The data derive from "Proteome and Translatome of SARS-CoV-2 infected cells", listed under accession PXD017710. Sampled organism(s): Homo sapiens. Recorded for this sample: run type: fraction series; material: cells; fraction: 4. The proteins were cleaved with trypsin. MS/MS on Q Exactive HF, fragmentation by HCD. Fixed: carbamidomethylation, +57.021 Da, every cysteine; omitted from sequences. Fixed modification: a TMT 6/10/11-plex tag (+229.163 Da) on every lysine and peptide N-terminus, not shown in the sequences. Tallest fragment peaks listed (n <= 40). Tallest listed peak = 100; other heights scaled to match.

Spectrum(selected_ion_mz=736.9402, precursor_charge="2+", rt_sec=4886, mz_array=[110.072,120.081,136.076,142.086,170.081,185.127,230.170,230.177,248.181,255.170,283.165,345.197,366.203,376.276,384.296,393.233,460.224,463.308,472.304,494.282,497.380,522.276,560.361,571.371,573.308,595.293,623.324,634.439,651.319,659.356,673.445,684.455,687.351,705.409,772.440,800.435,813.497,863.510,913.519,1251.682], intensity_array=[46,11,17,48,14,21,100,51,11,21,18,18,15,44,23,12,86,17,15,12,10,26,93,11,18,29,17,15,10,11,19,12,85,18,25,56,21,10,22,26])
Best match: DDINLLPSK
Confidence in the match: 0.99
Modifications: only the fixed ones; Mass error: +0.4 ppm; From protein: Targeting protein for Xklp2 (TPX2, Q9ULW0); Species: Homo sapiens; Order not shown by the fragments: none
Peak identities: 230.170 [whole tag], 345.197 [b1], 376.276 [y1], 460.224 [b2], 463.308 [y2], 560.361 [y3], 573.308 [b3], 659.356 [a4], 673.445 [y4], 687.351 [b4], 772.440 [a5], 800.435 [b5], 913.519 [b6]